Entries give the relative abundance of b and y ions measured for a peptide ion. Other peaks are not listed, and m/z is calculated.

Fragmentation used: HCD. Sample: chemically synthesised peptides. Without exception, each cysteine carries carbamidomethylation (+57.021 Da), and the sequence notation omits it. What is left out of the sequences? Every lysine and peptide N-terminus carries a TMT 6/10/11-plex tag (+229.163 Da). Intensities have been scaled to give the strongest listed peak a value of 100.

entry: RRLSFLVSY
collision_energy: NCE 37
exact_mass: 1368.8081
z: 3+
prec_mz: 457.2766
peak_list:
  182.0812: 85  # y(1)
  269.1132: 35  # y(2)
  271.6898: 4  # b(2)++
  328.2319: 1  # b(3)++
  371.7479: 12  # b(4)++
  386.2713: 4  # b(1)
  445.2821: 78  # b(5)++
  501.8241: 100  # b(6)++
  551.3583: 19  # b(7)++
  594.8744: 5  # b(8)++
  742.4885: 1  # b(4)
  889.5569: 10  # b(5)
  1002.6410: 9  # b(6)

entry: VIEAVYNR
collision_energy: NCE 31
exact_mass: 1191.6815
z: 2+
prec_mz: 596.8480
peak_list:
  175.1190: 46  # y(1)
  289.1619: 5  # y(2)
  329.2386: 49  # b(1)
  442.3227: 21  # b(2)
  452.2252: 6  # y(3)
  551.2936: 5  # y(4)
  571.3653: 46  # b(3)
  622.3307: 51  # y(5)
  642.4024: 80  # b(4)
  741.4708: 100  # b(5)
  751.3734: 33  # y(6)
  864.4574: 95  # y(7)
  904.5341: 34  # b(6)
  1018.5771: 35  # b(7)

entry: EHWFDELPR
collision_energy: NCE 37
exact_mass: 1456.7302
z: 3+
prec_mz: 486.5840
peak_list:
  175.1190: 11  # y(1)
  248.6395: 7  # b(2)++
  272.1717: 16  # y(2)
  341.6791: 16  # b(3)++
  359.2128: 50  # b(1)
  385.2558: 16  # y(3)
  415.2133: 2  # b(4)++
  472.7268: 7  # b(5)++
  496.2717: 100  # b(2)
  514.2984: 34  # y(4)
  537.2481: 2  # b(6)++
  629.3253: 40  # y(5)
  682.3510: 5  # b(3)
  776.3937: 37  # y(6)
  944.4464: 1  # b(5)
  962.4730: 5  # y(7)

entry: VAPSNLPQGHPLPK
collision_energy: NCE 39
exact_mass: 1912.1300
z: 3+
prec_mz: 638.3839
peak_list:
  237.1679: 3  # y(2)++
  329.2386: 13  # b(1)
  342.2363: 1  # y(4)++
  376.2757: 12  # y(1)
  400.2757: 24  # b(2)
  410.7657: 2  # y(5)++
  439.2765: 1  # y(6)++
  473.3285: 100  # y(2)
  551.8322: 5  # y(8)++
  584.3605: 4  # b(4)
  586.4125: 7  # y(3)
  615.8433: 3  # b(10)++
  683.4653: 34  # y(4)
  698.4034: 32  # b(5)
  811.4875: 23  # b(6)
  877.5457: 1  # y(6)
  1036.5989: 4  # b(8)
  1093.6204: 5  # b(9)
  1102.6571: 2  # y(8)